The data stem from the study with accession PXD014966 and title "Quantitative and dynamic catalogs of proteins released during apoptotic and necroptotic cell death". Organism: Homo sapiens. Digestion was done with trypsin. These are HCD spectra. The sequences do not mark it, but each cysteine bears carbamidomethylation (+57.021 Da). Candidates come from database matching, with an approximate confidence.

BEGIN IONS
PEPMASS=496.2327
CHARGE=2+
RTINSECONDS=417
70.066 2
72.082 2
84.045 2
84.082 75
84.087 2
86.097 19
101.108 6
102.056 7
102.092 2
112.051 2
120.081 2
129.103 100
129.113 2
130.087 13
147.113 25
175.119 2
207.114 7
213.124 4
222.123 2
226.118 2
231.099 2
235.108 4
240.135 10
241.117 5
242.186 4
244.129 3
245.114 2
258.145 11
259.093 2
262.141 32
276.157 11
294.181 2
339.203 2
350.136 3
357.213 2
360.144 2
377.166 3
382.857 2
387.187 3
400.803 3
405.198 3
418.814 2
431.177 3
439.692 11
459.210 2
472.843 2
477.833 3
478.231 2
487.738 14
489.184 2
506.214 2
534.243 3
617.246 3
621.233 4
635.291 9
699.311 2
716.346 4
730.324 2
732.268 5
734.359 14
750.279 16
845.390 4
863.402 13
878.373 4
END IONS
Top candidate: IKEDEDDK
Confidence: secure, 99%
Modified residues: none
Elemental formula: C40H66N10O19
Order not fixed by the main ion series: none
What each peak is: y1 at 147.113, y2 at 262.141, y3 at 377.166, y4 at 506.214, y5 at 621.233, y6 at 750.279, y7 at 878.373, y7(2+) at 439.692, b2 at 242.186, b6 at 730.324, y1-H2O at 129.103, y1-NH3 at 130.087, y2-H2O at 244.129, y2-NH3 at 245.114, y3-NH3 at 360.144, y4-NH3 at 489.184, y6-H2O at 732.268, y7-NH3(2+) at 431.177, imm. E-H2O at 84.045, imm. K-NH3 at 84.082, imm. L/I at 86.097, imm. K at 101.108, imm. E at 102.056
Probably co-isolated: KEVTEEEK (2+, m/z 496.25): b2 at 258.145, y2 at 276.157, b3 at 357.213, y3 at 405.198, y4 at 534.243, y5 at 635.291, b6 at 716.346, y6 at 734.359, b7 at 845.390, y7 at 863.402